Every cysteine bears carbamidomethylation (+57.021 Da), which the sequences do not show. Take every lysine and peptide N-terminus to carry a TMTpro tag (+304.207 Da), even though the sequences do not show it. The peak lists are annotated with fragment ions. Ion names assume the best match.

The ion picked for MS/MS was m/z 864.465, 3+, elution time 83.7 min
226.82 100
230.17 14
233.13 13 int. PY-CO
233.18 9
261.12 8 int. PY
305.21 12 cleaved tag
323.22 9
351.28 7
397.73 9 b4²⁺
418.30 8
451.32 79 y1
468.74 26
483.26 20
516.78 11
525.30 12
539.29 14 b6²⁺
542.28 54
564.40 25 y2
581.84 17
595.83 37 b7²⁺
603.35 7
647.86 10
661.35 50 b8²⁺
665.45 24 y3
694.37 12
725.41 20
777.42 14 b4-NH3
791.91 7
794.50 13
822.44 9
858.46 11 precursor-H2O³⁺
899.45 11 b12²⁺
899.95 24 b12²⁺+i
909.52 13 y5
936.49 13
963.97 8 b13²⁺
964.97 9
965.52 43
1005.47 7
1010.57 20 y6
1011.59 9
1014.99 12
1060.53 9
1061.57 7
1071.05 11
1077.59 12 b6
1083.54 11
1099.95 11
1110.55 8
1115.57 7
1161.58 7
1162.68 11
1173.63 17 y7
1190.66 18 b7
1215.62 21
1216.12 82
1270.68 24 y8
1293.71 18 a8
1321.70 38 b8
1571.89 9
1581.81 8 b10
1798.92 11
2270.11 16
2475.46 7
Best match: FGREPWLMPYTDETLK
Certainty: 99%
Not ruled out: n/a
Elemental formula: C108[13C]14H185N23[15N]4O32S
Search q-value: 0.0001

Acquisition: Peptides were produced with trypsin as the protease. The measurements were made on Orbitrap Fusion Lumos.